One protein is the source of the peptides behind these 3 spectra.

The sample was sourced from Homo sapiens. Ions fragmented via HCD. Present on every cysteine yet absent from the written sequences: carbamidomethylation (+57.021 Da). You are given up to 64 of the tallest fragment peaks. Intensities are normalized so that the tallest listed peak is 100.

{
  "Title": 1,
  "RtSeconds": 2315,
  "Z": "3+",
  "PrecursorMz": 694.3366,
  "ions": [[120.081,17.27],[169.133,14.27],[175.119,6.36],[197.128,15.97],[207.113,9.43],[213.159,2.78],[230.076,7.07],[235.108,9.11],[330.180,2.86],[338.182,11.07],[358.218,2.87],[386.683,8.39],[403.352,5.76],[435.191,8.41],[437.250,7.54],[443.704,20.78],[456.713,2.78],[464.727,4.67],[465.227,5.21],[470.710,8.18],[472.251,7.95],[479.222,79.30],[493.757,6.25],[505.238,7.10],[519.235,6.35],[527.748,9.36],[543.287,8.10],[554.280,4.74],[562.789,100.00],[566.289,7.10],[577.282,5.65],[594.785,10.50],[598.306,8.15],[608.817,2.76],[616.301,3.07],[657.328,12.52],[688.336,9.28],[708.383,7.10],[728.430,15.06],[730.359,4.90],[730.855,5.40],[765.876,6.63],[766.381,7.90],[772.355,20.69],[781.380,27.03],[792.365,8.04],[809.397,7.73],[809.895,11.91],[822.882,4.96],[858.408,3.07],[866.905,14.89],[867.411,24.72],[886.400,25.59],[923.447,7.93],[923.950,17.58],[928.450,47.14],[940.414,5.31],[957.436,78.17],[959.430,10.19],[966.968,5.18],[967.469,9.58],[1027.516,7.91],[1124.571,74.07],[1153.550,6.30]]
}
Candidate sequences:
  RVTDANDNAPVFSQEVYR, probability 99%
Assigned peaks: 175.119 -> y1, 338.182 -> y2, 437.250 -> y3, 566.289 -> y4, 781.380 -> y6, 928.450 -> y7, 464.727 -> y7 2+, 1027.516 -> y8, 1124.571 -> y9, 562.789 -> y9 2+, 598.306 -> y10 2+, 472.251 -> b4, 543.287 -> b5, 657.328 -> b6, 772.355 -> b7, 386.683 -> b7 2+, 886.400 -> b8, 443.704 -> b8 2+, 957.436 -> b9, 479.222 -> b9 2+, 527.748 -> b10 2+, 1153.550 -> b11, 577.282 -> b11 2+, 822.882 -> b15 2+, 554.280 -> y9-NH3 2+, 120.081 -> b2-NH3 2+, 435.191 -> b8-NH3 2+, 940.414 -> b9-NH3, 470.710 -> b9-NH3 2+, 519.235 -> b10-NH3 2+, 858.408 -> a8, 688.336 -> precursor-H2O 3+, 169.133 -> internal PV-CO, 197.128 -> internal PV, 207.113 -> internal FS-CO, 230.076 -> internal ND, 235.108 -> internal FS, 465.227 -> y7 2+ isotope

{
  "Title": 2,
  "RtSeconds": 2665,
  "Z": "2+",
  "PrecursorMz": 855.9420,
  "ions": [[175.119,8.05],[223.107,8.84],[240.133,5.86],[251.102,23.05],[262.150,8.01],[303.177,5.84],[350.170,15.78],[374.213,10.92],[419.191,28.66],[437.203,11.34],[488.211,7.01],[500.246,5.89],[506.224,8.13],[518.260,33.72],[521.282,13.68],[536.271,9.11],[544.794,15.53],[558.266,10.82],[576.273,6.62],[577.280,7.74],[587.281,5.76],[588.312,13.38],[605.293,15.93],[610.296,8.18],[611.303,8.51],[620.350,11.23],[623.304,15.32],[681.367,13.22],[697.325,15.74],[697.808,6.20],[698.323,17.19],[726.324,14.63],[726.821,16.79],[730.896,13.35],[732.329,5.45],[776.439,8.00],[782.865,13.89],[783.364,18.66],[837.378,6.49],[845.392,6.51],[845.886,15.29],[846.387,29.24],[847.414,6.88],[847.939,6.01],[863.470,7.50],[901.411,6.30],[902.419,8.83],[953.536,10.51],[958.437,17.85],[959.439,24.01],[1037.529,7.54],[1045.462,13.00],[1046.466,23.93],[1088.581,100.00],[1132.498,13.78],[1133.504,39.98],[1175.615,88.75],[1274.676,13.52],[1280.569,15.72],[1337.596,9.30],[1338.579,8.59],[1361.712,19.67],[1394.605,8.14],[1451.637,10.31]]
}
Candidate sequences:
  SYVSVSPQSGVVFAQR, probability 99%
Assigned peaks: 175.119 -> y1, 303.177 -> y2, 374.213 -> y3, 521.282 -> y4, 620.350 -> y5, 776.439 -> y7, 863.470 -> y8, 1088.581 -> y10, 544.794 -> y10 2+, 1175.615 -> y11, 588.312 -> y11 2+, 1274.676 -> y12, 1361.712 -> y13, 681.367 -> y13 2+, 730.896 -> y14 2+, 251.102 -> b2, 350.170 -> b3, 437.203 -> b4, 536.271 -> b5, 623.304 -> b6, 419.191 -> b4-H2O, 518.260 -> b5-H2O, 605.293 -> b6-H2O, 223.107 -> a2

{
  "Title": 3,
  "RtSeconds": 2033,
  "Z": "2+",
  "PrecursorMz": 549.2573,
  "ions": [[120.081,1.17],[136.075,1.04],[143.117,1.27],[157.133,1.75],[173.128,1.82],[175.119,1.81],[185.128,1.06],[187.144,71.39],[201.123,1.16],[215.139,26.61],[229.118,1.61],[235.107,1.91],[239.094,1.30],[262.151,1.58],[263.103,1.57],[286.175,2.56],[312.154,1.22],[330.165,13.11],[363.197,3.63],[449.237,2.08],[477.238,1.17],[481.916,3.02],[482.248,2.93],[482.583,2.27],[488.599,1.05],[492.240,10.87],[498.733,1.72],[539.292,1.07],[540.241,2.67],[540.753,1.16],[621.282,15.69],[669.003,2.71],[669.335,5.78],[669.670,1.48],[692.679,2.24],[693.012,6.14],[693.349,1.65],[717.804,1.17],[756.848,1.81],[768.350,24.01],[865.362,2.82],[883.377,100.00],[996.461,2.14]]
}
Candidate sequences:
  TLDFEETSR, probability 99%
Assigned peaks: 175.119 -> y1, 262.151 -> y2, 363.197 -> y3, 492.240 -> y4, 621.282 -> y5, 768.350 -> y6, 883.377 -> y7, 996.461 -> y8, 498.733 -> y8 2+, 215.139 -> b2, 330.165 -> b3, 477.238 -> b4, 865.362 -> y7-H2O, 312.154 -> b3-H2O, 187.144 -> a2, 449.237 -> a4, 201.123 -> internal LD-CO, 229.118 -> internal LD, 235.107 -> internal DF-CO, 263.103 -> internal DF, 120.081 -> immonium F

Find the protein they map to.
Protocadherin gamma-B1 (PCDHGB1, Q9Y5G3).

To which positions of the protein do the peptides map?
RVTDANDNAPVFSQEVYR (228-245), TLDFEETSR (302-310), SYVSVSPQSGVVFAQR (499-514).

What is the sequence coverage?
Coverage = 43/927 residues = 5%.